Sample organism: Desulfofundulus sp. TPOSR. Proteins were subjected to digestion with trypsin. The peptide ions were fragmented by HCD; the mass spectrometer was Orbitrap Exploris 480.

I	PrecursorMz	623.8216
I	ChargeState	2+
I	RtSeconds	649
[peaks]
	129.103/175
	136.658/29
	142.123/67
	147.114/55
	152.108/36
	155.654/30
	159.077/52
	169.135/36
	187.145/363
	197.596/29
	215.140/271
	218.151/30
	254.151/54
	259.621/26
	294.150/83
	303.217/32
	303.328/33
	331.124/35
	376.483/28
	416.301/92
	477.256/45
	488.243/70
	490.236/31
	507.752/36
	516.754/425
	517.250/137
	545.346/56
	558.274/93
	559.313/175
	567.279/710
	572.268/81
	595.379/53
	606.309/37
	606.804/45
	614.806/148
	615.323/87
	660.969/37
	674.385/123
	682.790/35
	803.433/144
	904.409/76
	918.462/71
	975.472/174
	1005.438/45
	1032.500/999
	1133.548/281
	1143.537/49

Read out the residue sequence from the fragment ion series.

The precursor has m/z 623.8216 and charge 2+, which gives a neutral mass of 1245.629 Da.

Reading from the C-terminal end, the y series starts at water plus a proton (19.018):
y1 147.114: +128.096 = K
y2 303.217: +156.103 = R
y3 416.301: +113.084 = L/I
y4 545.346: +129.045 = E
y5 674.385: +129.039 = E
y6 803.433: +129.048 = E
y7 918.462: +115.029 = D
y8 975.472: +57.010 = G
y9 1032.500: +57.028 = G
y10 1133.548: +101.048 = T
Whole peptide (MH+) minus the last y ion: 113.09 = L/I

The matched peptide reads LTGGDEEELRK and has a calculated mass of 1245.620 Da. The ladders do not distinguish L from I.

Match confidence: 99%
Fragment assignments:
- 147.114: y1
- 303.217: y2
- 416.301: y3
- 545.346: y4
- 674.385: y5
- 803.433: y6
- 918.462: y7
- 975.472: y8
- 488.243: y8^2+
- 1032.500: y9
- 516.754: y9^2+
- 1133.548: y10
- 567.279: y10^2+
- 215.140: b2
- 129.103: y1-H2O
- 507.752: y9-H2O^2+
- 558.274: y10-H2O^2+
- 254.151: b3-H2O
- 187.145: a2
- 159.077: int TG
- 331.124: int TGGD